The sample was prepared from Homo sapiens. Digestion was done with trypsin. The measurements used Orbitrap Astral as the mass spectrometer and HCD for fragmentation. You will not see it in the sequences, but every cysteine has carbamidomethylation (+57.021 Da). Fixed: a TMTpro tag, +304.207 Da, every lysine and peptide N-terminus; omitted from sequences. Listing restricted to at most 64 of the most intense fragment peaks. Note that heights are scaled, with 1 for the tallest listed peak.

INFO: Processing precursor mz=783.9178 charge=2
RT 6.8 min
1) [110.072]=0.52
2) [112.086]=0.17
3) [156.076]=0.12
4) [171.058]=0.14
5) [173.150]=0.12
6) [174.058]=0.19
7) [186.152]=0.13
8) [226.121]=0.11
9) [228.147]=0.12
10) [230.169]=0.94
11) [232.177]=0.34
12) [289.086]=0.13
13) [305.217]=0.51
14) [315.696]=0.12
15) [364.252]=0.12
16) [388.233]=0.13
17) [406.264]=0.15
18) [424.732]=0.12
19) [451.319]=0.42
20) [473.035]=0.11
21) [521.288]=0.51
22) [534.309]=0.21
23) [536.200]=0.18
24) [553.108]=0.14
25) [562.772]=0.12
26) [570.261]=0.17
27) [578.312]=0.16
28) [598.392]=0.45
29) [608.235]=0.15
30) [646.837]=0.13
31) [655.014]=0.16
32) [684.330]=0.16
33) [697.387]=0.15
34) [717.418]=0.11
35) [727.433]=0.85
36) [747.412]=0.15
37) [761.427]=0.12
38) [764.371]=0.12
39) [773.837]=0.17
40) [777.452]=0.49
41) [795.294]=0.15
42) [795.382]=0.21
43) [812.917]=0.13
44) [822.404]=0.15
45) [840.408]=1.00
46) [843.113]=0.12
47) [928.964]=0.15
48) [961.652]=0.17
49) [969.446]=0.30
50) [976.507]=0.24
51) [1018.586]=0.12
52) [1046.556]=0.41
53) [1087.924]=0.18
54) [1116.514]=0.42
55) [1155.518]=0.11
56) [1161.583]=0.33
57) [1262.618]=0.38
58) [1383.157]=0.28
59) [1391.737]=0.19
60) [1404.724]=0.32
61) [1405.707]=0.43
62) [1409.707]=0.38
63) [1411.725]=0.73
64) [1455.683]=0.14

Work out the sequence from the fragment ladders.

Neutral precursor mass: 1565.821 Da, from m/z 783.9178 at charge 2+.

Starting from water plus a proton (19.018), the y series reads from the C-terminus:
y1 451.319: +432.301 = K(+304.21)
y2 598.392: +147.073 = F
y3 727.433: +129.041 = E
y? 1046.556: +319.123 = residues not identified by this step
y? 1161.583: +115.027 = D
From the end of the y ladder to the whole peptide (MH+): 405.25 = T with the terminal +304.21

Series: b; read from: N-terminus; start: a proton (1.007):
b1 406.264: +405.257 = T with the terminal +304.21
b2 521.288: +115.024 = D
b3 578.312: +57.024 = G
b5 840.408: +262.096 = perhaps D + F, or M + M (order unknown)
b6 969.446: +129.038 = E
b7 1116.514: +147.068 = F
Last b -> MH+ - H2O (whole peptide): 432.30 = K(+304.21)

That gives TDG[gap 262.096]EFK; these steps do not settle the rest.

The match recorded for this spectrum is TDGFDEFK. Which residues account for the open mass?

262.096 = FD (calculated 262.095)
Calculated mass 1565.822 Da; observed 1565.821 Da.

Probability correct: 0.99
Annotated peaks:
intact tag	305.217
b1	406.264
y1	451.319
b2	521.288
b3	578.312
y2	598.392
y3	727.433
b5-18	822.404
b5	840.408
b6	969.446
y6	1046.556
b7	1116.514
y7	1161.583